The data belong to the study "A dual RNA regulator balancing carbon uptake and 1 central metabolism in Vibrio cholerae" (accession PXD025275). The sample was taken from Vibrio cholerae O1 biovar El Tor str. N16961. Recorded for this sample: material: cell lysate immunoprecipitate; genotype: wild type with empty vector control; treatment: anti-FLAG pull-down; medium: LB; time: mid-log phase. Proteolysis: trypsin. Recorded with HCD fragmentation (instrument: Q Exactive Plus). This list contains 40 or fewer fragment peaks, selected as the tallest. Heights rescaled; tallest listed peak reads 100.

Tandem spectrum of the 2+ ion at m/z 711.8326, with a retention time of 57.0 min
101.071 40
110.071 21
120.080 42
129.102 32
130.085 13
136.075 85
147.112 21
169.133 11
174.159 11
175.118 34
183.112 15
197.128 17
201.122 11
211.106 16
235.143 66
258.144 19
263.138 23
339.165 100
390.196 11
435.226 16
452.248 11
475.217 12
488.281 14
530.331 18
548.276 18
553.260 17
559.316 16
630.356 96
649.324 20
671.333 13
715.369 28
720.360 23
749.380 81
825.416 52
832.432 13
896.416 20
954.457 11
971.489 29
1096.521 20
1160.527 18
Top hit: YVTYM[+15.9949]PVYDQK
Estimated probability: 0.99
Runners-up: nothing close
Mods: oxidation on M5
Theoretical neutral mass: 1421.6537 Da
Error: -2.1 ppm
Bonds covered: 6 of 10
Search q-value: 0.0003
Protein's organism: Vibrio cholerae
Marked peaks: 136.075 is imm(Y), 749.380 is y6, 235.143 is a2, 101.071 is imm(Q), 129.102 is y1-H2O, 263.138 is b2, 147.112 is y1, 896.416 is y7, 1096.521 is y9-CH4SO, 258.144 is y2-NH3, 1160.527 is y9, 553.260 is y4, 130.085 is y1-NH3, 475.217 is internal PVYD, 390.196 is y3